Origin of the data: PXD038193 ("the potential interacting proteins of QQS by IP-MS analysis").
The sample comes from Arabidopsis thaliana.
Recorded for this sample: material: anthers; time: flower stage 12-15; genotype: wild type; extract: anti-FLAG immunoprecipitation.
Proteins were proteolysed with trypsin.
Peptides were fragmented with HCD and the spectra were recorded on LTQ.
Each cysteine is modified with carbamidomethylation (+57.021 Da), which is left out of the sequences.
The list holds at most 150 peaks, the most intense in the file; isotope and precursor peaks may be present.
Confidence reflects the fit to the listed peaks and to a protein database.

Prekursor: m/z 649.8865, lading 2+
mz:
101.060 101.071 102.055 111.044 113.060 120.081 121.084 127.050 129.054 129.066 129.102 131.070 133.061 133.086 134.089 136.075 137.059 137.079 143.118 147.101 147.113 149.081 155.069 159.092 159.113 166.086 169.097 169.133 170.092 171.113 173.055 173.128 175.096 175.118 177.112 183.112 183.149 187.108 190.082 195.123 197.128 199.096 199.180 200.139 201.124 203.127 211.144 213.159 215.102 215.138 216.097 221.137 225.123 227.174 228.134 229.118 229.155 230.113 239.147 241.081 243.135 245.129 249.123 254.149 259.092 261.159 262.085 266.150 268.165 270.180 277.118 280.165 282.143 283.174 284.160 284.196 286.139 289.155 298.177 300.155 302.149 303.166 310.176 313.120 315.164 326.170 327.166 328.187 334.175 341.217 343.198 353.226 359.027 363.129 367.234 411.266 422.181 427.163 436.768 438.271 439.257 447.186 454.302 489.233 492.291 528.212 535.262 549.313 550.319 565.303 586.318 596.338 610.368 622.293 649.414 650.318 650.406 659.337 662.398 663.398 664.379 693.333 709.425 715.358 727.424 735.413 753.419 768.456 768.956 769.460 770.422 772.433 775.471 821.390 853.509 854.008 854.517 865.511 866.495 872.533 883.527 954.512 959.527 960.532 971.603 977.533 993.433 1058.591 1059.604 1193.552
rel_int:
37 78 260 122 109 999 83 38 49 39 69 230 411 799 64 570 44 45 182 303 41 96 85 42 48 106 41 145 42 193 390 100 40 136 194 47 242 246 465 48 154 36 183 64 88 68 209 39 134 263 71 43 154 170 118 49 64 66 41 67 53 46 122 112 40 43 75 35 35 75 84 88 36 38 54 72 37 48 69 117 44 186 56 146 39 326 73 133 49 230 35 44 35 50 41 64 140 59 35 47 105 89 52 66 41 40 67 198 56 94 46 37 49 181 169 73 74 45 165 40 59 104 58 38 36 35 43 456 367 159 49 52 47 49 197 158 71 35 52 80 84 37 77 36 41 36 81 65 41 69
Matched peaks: 133.06 is y_1 | 190.08 is y_2 | 303.17 is y_3 | 227.17 is b_2 | 341.22 is b_3 | 454.30 is b_4 | 883.53 is b_9 | 173.06 is y_2-NH3 | 286.14 is y_3-NH3 | 709.43 is b_7-H2O | 865.51 is b_9-H2O | 866.50 is b_9-NH3 | 199.18 is a_2
Suggested sequence: IINISSVVGLIGN - near certain, 99%
PTMs: none; Theoretical neutral mass: 1297.7606 Da; Error: -1.6 ppm; Intensity explained: 14%; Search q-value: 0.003; Precursor neutral mass: 1297.758 Da; Stretches of unproven order: S5-G9